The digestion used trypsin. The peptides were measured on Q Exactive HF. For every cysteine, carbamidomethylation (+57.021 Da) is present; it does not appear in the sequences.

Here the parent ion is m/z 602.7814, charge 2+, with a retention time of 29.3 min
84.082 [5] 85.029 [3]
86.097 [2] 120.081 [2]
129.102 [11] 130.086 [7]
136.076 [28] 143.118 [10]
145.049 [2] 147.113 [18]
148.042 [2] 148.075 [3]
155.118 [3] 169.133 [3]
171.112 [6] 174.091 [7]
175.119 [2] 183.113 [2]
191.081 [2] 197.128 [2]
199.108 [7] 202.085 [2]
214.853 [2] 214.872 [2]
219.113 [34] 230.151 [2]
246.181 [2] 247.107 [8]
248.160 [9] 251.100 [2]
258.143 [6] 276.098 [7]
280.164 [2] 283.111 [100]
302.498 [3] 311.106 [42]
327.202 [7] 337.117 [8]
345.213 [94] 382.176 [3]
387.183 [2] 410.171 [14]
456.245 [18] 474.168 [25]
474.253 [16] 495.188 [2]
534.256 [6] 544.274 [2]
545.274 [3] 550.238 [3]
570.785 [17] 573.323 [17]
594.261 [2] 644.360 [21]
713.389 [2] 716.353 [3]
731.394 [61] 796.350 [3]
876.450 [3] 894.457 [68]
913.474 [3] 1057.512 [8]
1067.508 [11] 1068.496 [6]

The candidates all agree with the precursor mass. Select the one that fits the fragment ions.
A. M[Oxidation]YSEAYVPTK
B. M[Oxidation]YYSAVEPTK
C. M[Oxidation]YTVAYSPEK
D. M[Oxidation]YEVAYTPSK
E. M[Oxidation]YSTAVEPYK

Best fit: B

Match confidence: 0.99
Fragment assignments:
84.082 → imm. K-NH3
129.102 → y1-H2O
130.086 → y1-NH3
136.076 → imm. Y
143.118 → AV-CO internal
147.113 → y1
171.112 → AV internal
199.108 → PT internal
230.151 → y2-H2O
247.107 → b2-CH4SO
248.160 → y2
258.143 → SAV internal
283.111 → a2
311.106 → b2
327.202 → y3-H2O
345.213 → y3
410.171 → b3-CH4SO
456.245 → y4-H2O
474.168 → b3
474.253 → y4
570.785 → precursor-CH4SO++
573.323 → y5
644.360 → y6
713.389 → y7-H2O
731.394 → y7
796.350 → b7-CH4SO
876.450 → y8-H2O
894.457 → y8
1057.512 → y9